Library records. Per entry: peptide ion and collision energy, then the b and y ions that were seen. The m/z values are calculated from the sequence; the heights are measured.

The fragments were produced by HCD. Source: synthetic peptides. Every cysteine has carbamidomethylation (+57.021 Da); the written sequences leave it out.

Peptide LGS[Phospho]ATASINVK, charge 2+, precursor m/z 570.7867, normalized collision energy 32
147.113: 38 (y1)
171.113: 24 (b2)
246.181: 16 (y2)
338.111: 11 (b3)
360.224: 38 (y3)
473.308: 17 (y4)
560.340: 70 (y5)
631.377: 79 (y6)
732.425: 100 (y7)
803.462: 24 (y8)
970.461: 7 (y9)
1027.482: 12 (y10)

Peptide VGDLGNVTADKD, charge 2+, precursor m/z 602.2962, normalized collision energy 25
134.045: 2 (y1)
157.097: 23 (b2)
262.140: 24 (y2)
272.124: 88 (b3)
377.167: 22 (y3)
385.208: 25 (b4)
442.230: 11 (b5)
448.204: 30 (y4)
466.738: 6 (y9++)
524.251: 10 (y10++)
535.777: 4 (b11++)
549.251: 73 (y5)
552.762: 11 (y11++)
556.273: 11 (b6)
648.320: 22 (y6)
655.341: 17 (b7)
756.389: 7 (b8)
762.363: 21 (y7)
819.384: 100 (y8)
827.426: 5 (b9)
932.468: 23 (y9)
942.453: 11 (b10)
1047.495: 23 (y10)
1104.517: 40 (y11)

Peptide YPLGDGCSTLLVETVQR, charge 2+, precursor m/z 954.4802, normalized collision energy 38
175.119: 58 (y1)
261.123: 100 (b2)
303.178: 21 (y2)
374.207: 12 (b3)
402.246: 19 (y3)
431.229: 15 (b4)
503.294: 74 (y4)
546.256: 14 (b5)
632.336: 76 (y5)
731.405: 84 (y6)
763.308: 2 (b7)
844.489: 89 (y7)
872.949: 13 (y16++)
957.573: 59 (y8)
1058.620: 44 (y9)
1064.472: 4 (b10)
1145.652: 67 (y10)
1177.556: 2 (b11)
1305.683: 27 (y11)
1362.705: 90 (y12)
1477.732: 27 (y13)
1534.753: 83 (y14)
1647.837: 27 (y15)
1744.890: 2 (y16)

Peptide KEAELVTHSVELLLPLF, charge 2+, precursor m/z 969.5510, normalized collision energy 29
279.170: 6 (y2)
376.223: 100 (y3)
489.307: 17 (y4)
571.309: 1 (b5)
612.317: 10 (b11++)
668.859: 36 (b12++)
670.377: 3 (b6)
725.401: 52 (b13++)
771.425: 1 (b7)
781.943: 44 (b14++)
830.469: 11 (b15++)
887.011: 7 (b16++)
908.484: 2 (b8)
995.516: 1 (b9)
1094.584: 2 (b10)
1223.627: 2 (b11)
1336.711: 3 (b12)
1449.795: 4 (b13)
1562.879: 3 (b14)

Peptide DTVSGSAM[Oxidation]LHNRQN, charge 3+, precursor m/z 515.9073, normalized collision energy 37
133.061: 28 (y1)
217.082: 84 (b2)
261.119: 4 (y2)
316.150: 6 (b3)
334.665: 17 (y5++)
391.207: 7 (y6++)
403.182: 3 (b4)
417.220: 23 (y3)
464.725: 12 (y7++)
500.243: 16 (y8++)
531.263: 71 (y4)
543.759: 16 (y9++)
572.270: 28 (y10++)
615.786: 62 (y11++)
665.320: 11 (y12++)
668.322: 100 (y5)
781.406: 45 (y6)
928.442: 10 (y7)
999.479: 4 (y8)

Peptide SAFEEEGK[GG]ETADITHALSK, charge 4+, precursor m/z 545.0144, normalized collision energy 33
147.113: 83 (y1)
159.076: 99 (b2)
234.145: 65 (y2)
278.166: 12 (y5++)
306.145: 19 (b3)
328.690: 14 (y6++)
347.229: 47 (y3)
385.232: 20 (y7++)
418.266: 37 (y4)
442.745: 12 (y8++)
476.588: 9 (y12+++)
478.264: 31 (y9++)
495.595: 19 (y13+++)
528.788: 20 (y10++)
555.325: 61 (y5)
593.309: 46 (y11++)
656.373: 100 (y6)
714.378: 16 (y12++)
742.889: 31 (y13++)
769.457: 44 (y7)
807.410: 23 (y14++)
871.931: 28 (y15++)
884.484: 65 (y8)
936.453: 18 (y16++)
955.521: 41 (y9)
1056.568: 46 (y10)
1185.611: 31 (y11)

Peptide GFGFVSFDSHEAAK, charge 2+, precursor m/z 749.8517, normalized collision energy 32
147.113: 7 (y1)
205.097: 33 (b2)
218.150: 6 (y2)
262.119: 51 (b3)
289.187: 7 (y3)
409.187: 17 (b4)
418.230: 8 (y4)
452.712: 3 (y8++)
496.228: 14 (y9++)
508.255: 3 (b5)
545.762: 9 (y10++)
555.289: 9 (y5)
595.287: 1 (b6)
619.296: 4 (y11++)
642.321: 22 (y6)
647.807: 9 (y12++)
721.341: 1 (y13++)
757.348: 19 (y7)
904.416: 24 (y8)
944.415: 8 (b9)
991.448: 100 (y9)
1081.474: 1 (b10)
1090.516: 46 (y10)
1210.516: 2 (b11)
1237.585: 5 (y11)
1281.553: 2 (b12)
1294.606: 11 (y12)
1352.591: 1 (b13)

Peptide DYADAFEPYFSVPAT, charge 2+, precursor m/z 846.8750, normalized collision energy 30
120.066: 2 (y1)
191.103: 5 (y2)
279.098: 11 (b2)
288.155: 100 (y3)
350.135: 7 (b3)
387.224: 3 (y4)
465.162: 8 (b4)
536.199: 12 (b5)
683.267: 8 (b6)
812.310: 11 (b7)
881.440: 2 (y8)
1072.426: 2 (b9)
1219.494: 2 (b10)

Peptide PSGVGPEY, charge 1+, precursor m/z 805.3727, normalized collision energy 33
185.092: 13 (b2)
242.114: 74 (b3)
311.124: 9 (y2)
341.182: 40 (b4)
398.203: 23 (b5)
408.177: 100 (y3)
465.198: 97 (y4)
495.256: 5 (b6)
564.266: 14 (y5)
621.288: 14 (y6)
624.299: 16 (b7)
708.320: 7 (y7)

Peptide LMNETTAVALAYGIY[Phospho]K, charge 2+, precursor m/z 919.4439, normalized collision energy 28
147.113: 10 (y1)
245.132: 23 (b2)
359.175: 21 (b3)
390.142: 47 (y2)
488.217: 15 (b4)
503.227: 7 (y3)
560.248: 65 (y4)
723.311: 55 (y5)
761.350: 5 (b7)
794.348: 57 (y6)
907.432: 39 (y7)
978.470: 100 (y8)
1077.538: 54 (y9)
1148.575: 49 (y10)
1249.623: 49 (y11)
1350.671: 35 (y12)
1593.756: 13 (y14)

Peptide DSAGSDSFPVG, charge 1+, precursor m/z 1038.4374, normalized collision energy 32
203.066: 12 (b2)
272.160: 100 (y3)
274.103: 9 (b3)
331.125: 36 (b4)
418.157: 27 (b5)
419.229: 21 (y4)
620.216: 15 (b7)
767.284: 10 (b8)

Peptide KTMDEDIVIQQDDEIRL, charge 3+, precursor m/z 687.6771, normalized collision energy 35
132.102: 16 (y1)
181.099: 4 (b3++)
230.150: 5 (b2)
288.203: 44 (y2)
401.287: 48 (y3)
417.189: 5 (b7++)
476.217: 13 (b4)
530.330: 37 (y4)
605.260: 14 (b5)
645.357: 51 (y5)
651.324: 6 (b11++)
720.287: 62 (b6)
760.384: 71 (y6)
833.371: 100 (b7)
888.442: 90 (y7)
932.439: 84 (b8)
1016.501: 58 (y8)
1045.523: 13 (b9)
1129.585: 27 (y9)

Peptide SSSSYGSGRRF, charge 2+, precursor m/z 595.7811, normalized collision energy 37
175.071: 100 (b2)
262.103: 12 (b3)
322.187: 19 (y2)
340.185: 12 (y6++)
349.135: 12 (b4)
421.717: 19 (y7++)
465.233: 19 (y8++)
508.749: 44 (y9++)
513.242: 81 (b10++)
552.265: 25 (y10++)
622.342: 6 (y5)
679.363: 31 (y6)
842.427: 12 (y7)
929.459: 19 (y8)
1016.491: 12 (y9)

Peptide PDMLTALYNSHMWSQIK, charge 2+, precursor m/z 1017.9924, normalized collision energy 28
213.087: 33 (b2)
260.197: 33 (y2)
344.127: 83 (b3)
457.212: 50 (b4)
475.287: 50 (y4)
558.259: 33 (b5)
629.296: 67 (b6)
661.367: 33 (y5)
742.380: 50 (b7)
792.407: 33 (y6)
888.398: 33 (b15++)
905.444: 17 (b8)
911.953: 50 (y15++)
929.466: 17 (y7)
944.940: 17 (b16++)
1016.498: 33 (y8)
1130.541: 67 (y9)
1293.604: 100 (y10)
1406.688: 50 (y11)
1477.726: 50 (y12)
1578.773: 33 (y13)